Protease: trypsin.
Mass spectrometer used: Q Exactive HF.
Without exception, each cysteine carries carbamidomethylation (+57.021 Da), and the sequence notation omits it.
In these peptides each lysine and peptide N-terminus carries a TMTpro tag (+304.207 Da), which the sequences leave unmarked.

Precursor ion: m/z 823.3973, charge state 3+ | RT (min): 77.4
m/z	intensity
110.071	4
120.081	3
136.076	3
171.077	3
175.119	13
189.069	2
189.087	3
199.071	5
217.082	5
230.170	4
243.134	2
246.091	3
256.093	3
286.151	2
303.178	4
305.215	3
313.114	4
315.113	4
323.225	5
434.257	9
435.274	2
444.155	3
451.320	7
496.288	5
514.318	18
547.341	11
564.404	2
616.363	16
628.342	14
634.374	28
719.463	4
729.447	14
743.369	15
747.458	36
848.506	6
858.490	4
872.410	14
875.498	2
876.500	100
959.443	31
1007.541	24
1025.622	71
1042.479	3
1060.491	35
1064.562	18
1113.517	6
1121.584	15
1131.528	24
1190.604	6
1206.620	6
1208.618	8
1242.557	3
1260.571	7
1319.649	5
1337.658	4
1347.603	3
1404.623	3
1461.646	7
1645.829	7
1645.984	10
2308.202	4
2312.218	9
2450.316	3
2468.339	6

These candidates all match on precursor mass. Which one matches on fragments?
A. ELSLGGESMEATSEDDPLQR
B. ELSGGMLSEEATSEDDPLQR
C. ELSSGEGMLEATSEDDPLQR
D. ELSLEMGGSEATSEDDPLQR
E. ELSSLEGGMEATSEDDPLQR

D, which is ELSLEMGGSEATSEDDPLQR.

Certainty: 99%
Fragment annotation:
171.077,internal TS-H2O
175.119,y(1)
189.069,internal MG
189.087,internal TS
199.071,internal SE-H2O
217.082,internal SE
243.134,internal LE
246.091,internal MGG
286.151,y(2)-NH3
303.178,y(2)
305.215,whole tag
434.257,b(1)
496.288,y(4)-NH3
547.341,b(2)
616.363,b(3)-H2O
628.342,y(5)
634.374,b(3)
719.463,a(4)
729.447,b(4)-H2O
743.369,y(6)
747.458,b(4)
848.506,a(5)
858.490,b(5)-H2O
872.410,y(7)
876.500,b(5)
959.443,y(8)
1007.541,b(6)
1042.479,y(9)-H2O
1060.491,y(9)
1064.562,b(7)
1113.517,y(10)-H2O
1121.584,b(8)
1131.528,y(10)
1190.604,b(9)-H2O
1208.618,b(9)
1242.557,y(11)-H2O
1260.571,y(11)
1319.649,b(10)-H2O
1337.658,b(10)
1347.603,y(12)
1404.623,y(13)
1461.646,y(14)